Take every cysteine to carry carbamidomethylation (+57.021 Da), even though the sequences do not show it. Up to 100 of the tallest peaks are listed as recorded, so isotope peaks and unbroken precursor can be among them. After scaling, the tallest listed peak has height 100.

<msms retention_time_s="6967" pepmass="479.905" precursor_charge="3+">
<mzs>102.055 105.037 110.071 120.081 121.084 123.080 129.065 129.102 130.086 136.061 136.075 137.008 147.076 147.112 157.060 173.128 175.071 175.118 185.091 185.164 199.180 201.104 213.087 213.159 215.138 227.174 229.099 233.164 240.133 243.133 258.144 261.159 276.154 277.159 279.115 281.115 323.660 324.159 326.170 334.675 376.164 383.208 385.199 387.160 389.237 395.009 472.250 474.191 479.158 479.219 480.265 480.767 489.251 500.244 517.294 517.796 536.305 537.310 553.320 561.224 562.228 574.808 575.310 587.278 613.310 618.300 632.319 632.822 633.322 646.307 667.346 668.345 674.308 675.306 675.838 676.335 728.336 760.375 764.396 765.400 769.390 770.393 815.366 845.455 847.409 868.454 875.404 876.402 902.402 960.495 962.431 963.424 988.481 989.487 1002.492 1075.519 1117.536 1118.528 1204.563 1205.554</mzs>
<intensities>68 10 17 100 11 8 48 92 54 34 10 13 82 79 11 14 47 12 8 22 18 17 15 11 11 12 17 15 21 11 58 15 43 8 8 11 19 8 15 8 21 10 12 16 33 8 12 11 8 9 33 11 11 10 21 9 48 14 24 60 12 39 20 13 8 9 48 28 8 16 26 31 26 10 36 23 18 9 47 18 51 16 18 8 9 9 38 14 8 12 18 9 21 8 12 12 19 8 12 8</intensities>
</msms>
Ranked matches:
1) SSDDRIPMFLEK, firm
Theoretical neutral mass: 1436.6970 Da | Matched intensity: 61% | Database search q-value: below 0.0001 | Organism: Macaca mulatta | Order not fixed by the main ion series: none
Explained peaks:
| m/z | ion |
|---|---|
| 120.081 | imm F |
| 129.102 | y1-H2O |
| 147.076 | a2 |
| 147.112 | y1 |
| 102.055 | imm E |
| 561.224 | b5 |
| 258.144 | y2-H2O |
| 130.086 | y1-NH3 |
| 632.319 | y10++ |
| 536.305 | y4 |
| 175.071 | b2 |
| 764.396 | y6 |
| 276.154 | y2 |
| 574.808 | y9++ |
| 675.838 | y11++ |
| 389.237 | y3 |
| 632.822 | y10++ isotope |
| 674.308 | b6 |
| 667.346 | y5 |
| 676.335 | y11++ isotope |
| 517.294 | y8++ |
| 575.310 | y9++ isotope |
| 765.400 | y6 isotope |
| 201.104 | PM-CO internal |
| 229.099 | PM internal |
| 387.160 | DDR internal |
| 646.307 | b11++ |
| 233.164 | FL-CO internal |
| 261.159 | FL internal |
| 537.310 | y4 isotope |
| 562.228 | b5 isotope |
| 121.084 | imm F isotope |
| 215.138 | LE-CO internal |
| 474.191 | SDDR internal |
| 489.251 | IPMF internal |
| 243.133 | LE internal |
| 281.115 | b5++ |
| 157.060 | b2-H2O |
| 500.244 | DDRI internal |
| 675.306 | b6 isotope |
| 517.796 | y8++ isotope |
| 279.115 | MF internal |
| 633.322 | y10++ 2nd isotope |
| 277.159 | y2 isotope |
| 902.402 | b8 |

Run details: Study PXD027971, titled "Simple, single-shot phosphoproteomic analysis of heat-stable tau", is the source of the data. Species listed for the study: Macaca mulatta and Rattus norvegicus. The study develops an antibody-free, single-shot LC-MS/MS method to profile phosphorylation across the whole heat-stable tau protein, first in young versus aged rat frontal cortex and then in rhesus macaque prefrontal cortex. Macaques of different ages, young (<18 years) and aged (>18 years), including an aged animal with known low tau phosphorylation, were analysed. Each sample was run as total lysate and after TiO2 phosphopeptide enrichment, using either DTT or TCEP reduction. Recorded for this sample: material: dorsolateral prefrontal cortex; time: 28.6 years of age; age group: aged; extract: heat-stable fraction, total lysate (unenriched). Protease for the digest: trypsin. The instrument in this experiment was Q Exactive.